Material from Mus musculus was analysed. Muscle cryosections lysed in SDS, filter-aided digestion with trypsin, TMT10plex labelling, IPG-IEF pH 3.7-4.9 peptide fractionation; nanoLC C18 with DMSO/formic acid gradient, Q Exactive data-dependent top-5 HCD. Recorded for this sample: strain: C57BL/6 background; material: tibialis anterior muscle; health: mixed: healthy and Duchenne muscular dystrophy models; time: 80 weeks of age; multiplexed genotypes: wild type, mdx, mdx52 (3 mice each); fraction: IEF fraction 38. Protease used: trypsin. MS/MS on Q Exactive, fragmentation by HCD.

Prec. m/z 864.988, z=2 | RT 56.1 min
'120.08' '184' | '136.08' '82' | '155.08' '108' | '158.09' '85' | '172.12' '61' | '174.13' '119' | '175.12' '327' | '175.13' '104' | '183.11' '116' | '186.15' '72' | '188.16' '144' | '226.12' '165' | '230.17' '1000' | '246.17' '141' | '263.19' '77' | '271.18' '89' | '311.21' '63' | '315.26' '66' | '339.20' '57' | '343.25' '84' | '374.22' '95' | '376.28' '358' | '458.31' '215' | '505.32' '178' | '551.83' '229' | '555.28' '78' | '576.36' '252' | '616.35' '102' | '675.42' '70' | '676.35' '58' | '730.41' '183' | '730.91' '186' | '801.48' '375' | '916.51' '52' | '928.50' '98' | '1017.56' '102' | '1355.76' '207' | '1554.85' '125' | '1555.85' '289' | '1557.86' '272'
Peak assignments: no assignments
Interpretation: none found